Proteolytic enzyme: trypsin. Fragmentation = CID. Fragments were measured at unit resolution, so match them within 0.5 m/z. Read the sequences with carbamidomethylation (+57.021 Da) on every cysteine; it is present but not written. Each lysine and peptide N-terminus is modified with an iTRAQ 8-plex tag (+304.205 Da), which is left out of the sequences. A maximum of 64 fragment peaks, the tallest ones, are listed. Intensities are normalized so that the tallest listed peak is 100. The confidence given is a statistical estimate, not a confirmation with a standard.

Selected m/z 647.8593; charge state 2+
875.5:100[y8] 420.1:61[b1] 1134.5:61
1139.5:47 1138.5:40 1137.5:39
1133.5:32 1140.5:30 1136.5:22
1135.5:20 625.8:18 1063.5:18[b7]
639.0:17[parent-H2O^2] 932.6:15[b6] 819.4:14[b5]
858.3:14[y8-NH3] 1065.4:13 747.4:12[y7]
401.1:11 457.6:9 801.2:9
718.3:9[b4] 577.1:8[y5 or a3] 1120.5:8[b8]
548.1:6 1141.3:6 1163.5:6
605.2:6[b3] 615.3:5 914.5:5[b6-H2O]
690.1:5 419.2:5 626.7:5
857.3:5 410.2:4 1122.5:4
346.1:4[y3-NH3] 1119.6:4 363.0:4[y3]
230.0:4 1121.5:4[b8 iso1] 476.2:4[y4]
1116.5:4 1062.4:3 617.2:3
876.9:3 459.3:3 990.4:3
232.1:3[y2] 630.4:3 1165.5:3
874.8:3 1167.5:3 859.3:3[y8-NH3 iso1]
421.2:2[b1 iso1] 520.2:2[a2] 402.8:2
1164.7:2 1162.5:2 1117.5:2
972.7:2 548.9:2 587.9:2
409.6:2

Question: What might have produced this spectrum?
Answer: DQGITLMGR
Confidence: 0.99

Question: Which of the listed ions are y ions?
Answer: y2, y3, y4, y7 and y8.